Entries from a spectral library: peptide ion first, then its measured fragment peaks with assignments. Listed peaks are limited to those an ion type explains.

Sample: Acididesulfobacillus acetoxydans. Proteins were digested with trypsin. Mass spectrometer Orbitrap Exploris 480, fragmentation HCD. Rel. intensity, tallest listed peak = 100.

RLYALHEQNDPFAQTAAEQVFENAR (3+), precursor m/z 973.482
175.120 13 y(1)
617.383 17 b(5)
620.810 100 b(10)++
636.316 29 y(5)
669.340 24 b(11)++
735.382 24 y(6)
742.875 28 b(12)++
754.442 25 b(6)
778.386 33 b(13)++
839.916 15 y(15)++
842.421 27 b(14)++
863.436 27 y(7)
883.477 18 b(7)
883.937 19 b(15)-H2O++
884.444 24 b(15)-H2O++ iso1
892.943 16 b(15)++
967.805 29 precursor-NH3+++
992.476 25 y(8)
1063.519 49 y(9)
1134.559 41 y(10)
1235.608 54 y(11)
1240.603 41 b(10)
1363.667 21 y(12)
1434.688 18 y(13)
Posterior probability: 0.99